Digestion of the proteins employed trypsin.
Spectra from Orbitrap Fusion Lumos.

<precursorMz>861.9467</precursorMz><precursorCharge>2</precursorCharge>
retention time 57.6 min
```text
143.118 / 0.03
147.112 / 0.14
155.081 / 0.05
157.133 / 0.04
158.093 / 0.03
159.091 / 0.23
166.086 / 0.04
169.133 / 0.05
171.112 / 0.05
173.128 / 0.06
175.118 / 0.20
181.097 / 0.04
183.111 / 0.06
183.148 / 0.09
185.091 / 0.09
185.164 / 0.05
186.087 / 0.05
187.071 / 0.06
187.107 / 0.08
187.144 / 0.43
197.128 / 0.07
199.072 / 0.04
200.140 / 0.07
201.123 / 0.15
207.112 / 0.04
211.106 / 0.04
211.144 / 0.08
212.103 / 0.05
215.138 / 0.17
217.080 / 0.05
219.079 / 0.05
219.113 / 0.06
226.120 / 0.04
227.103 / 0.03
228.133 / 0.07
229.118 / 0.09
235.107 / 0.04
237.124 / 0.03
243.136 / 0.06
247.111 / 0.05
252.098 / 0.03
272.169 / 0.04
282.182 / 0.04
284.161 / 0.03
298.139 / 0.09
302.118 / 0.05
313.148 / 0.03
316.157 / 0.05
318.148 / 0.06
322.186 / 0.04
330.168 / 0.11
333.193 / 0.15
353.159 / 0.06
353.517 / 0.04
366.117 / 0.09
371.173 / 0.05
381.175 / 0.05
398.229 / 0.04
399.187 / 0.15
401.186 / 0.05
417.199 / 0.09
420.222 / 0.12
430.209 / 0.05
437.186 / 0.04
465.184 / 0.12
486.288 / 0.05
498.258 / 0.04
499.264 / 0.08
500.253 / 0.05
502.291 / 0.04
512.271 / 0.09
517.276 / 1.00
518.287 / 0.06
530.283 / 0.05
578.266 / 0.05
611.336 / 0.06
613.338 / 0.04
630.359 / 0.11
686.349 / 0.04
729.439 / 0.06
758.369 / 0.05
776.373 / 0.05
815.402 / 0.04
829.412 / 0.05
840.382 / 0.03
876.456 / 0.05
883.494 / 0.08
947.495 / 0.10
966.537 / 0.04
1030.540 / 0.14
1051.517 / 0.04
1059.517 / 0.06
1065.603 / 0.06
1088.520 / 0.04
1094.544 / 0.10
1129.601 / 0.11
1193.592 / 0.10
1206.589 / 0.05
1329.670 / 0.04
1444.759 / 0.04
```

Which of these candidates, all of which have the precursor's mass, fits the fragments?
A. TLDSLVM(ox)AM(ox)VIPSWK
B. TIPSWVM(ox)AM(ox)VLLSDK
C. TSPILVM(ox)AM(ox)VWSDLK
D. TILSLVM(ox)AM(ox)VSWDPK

TLDSLVM(ox)AM(ox)VIPSWK, choice A. The b and y ions that match come to 16 for A, 2 for B, 1 for C and 2 for D.

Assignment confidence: confident, 99%
Fragment ions: {"y1": 147.11, "Imm-W": 159.09, "int(SL-28)": 173.13, "int(SL-18)": 183.11, "int(IP-28)": 183.15, "int(PS)": 185.09, "a2": 187.14, "b2-18": 197.13, "int(SL)": 201.12, "int(IP)": 211.14, "b2": 215.14, "int(M(ox)A)": 219.08, "int(LD)": 229.12, "int(VM(ox))": 247.11, "int(VM(ox)A)": 318.15, "b3": 330.17, "y2": 333.19, "int(PSW-18)": 353.16, "int(PSW)": 371.17, "b4-18": 399.19, "b4": 417.20, "y3": 420.22, "int(VM(ox)AM(ox))": 465.18, "y4-18": 499.26, "y4-17": 500.25, "b5-18": 512.27, "y4": 517.28, "b5": 530.28, "b6-18": 611.34, "y5-17": 613.34, "y5": 630.36, "y6": 729.44, "b7-18": 758.37, "b7": 776.37, "b8-18": 829.41, "y7": 876.46, "y8": 947.50, "y9-64": 1030.54, "y9": 1094.54, "y10-64": 1129.60, "y10": 1193.59, "b11": 1206.59}